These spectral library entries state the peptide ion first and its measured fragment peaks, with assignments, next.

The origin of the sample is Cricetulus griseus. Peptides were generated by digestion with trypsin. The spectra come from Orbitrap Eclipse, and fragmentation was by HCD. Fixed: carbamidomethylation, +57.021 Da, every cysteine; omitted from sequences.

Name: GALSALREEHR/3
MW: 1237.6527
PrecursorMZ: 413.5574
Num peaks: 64
129.066 9 b2
129.102 39
130.086 4
136.075 4
147.112 7
157.133 4
173.128 5 int LS-28
175.071 2
175.119 19 y1
183.149 4
197.129 4
199.107 3
201.124 2 int LS
210.025 3
227.102 2
228.170 2
233.165 2
242.150 3 b3
244.166 3
251.150 2
283.687 4
292.155 2
301.188 2
312.177 14 y2
325.222 2
340.208 2
361.198 7
379.199 2
389.208 2
399.209 2
404.207 2
405.763 4
420.228 5 y6(2+)
430.277 3
444.279 2
447.231 3 y7-17(2+)
455.747 15 y7(2+)
469.246 2
471.332 2
476.221 2
490.255 4 y8-18(2+)
490.745 5 y8-17(2+)
499.261 100 y8(2+)
504.258 2
519.255 2
543.359 2
546.797 5 y9-18(2+)
547.295 6 y9-17(2+)
553.758 2
555.803 62 y9(2+)
566.368 3
577.299 2
599.423 2
600.382 29
612.369 3
686.346 5
695.408 10
699.449 16
713.420 5
728.476 2
793.348 3
799.432 5
823.406 4
936.486 2
Estimated confidence: 99%

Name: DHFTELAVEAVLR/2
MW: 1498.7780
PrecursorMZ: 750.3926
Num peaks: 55
175.119 12 y1
184.602 3
187.144 31
195.053 3
215.138 7
225.098 14 a2
227.105 3
235.083 5 b2-18
236.066 8
242.150 3
253.067 2
253.092 100 b2
288.204 4 y2
298.178 4
330.165 5
382.152 8 b3-18
400.159 35 b3
458.304 4 y4
483.198 7 b4-18
501.209 6 b4
564.315 4
587.350 6 y5
602.342 3
602.852 3
612.239 7 b5-18
630.255 10 b5
631.243 3
658.396 4
686.419 14 y6
692.873 7 y12(2+)
693.383 8
732.373 4
732.877 9
741.395 15 p-18(2+)
743.343 6 b6
757.452 27 y7
759.429 5
789.444 4
809.392 9
813.996 4
814.371 9 b7
870.531 22 y8
897.478 5
913.435 4 b8
922.480 7
960.042 4
960.525 5
985.532 7
986.034 14
987.086 4
999.583 18 y9
1018.034 19
1100.627 58 y10
1247.689 45 y11
1272.628 4
Estimated confidence: 99%